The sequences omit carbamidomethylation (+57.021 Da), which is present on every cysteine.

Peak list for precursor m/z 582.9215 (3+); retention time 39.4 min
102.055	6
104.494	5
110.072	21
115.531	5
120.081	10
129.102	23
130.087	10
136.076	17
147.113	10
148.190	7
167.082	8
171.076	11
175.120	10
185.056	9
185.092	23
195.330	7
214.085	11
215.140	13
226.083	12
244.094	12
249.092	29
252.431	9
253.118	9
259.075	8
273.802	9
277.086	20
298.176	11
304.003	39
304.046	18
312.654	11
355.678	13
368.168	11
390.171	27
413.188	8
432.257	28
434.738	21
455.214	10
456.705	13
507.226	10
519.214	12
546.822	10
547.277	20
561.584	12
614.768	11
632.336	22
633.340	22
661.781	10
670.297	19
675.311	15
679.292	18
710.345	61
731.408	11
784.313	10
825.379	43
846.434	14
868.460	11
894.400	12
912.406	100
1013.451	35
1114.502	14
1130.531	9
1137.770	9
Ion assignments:
147.113,y1 +K
432.257,y3 +RE
547.277,y4 +D
710.345,y5 +Y
355.678,y5^2
825.379,y6 +D
413.188,y6^2
912.406,y7 +S
456.705,y7^2
1013.451,y8 +T
507.226,y8^2
1114.502,y9 +T
614.768,y10^2 +N
679.292,y11^2 +E
277.086,b2 +M[Oxidation]E
390.171,b3 +I
519.214,b4 +E
129.102,y1-18
130.087,y1-17
894.400,y7-18
670.297,y11-18^2
259.075,b2-18
455.214,b4-64
249.092,a2
561.584,parent-64^3
226.083,int. EN-18
244.094,int. EN
102.055,imm. E
136.076,imm. Y
Proposed peptides:
#1 M[Oxidation]EIENTTSDYDREK	0.99
Theoretical neutral mass: 1745.7414 Da
Bonds covered: 11 of 13
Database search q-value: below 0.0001
Neutral mass: 1745.743 Da
Order taken from the database: M1-E2, R12-E13

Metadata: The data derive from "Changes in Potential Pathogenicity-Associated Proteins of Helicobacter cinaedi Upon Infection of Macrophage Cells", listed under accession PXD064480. In terms of species, the sample is from Helicobacter cinaedi CCUG 18818 = ATCC BAA-847. Sample details: strain: ATCC BAA-847. Peptides were produced with trypsin as the protease. Instrument for these spectra: Q Exactive HF.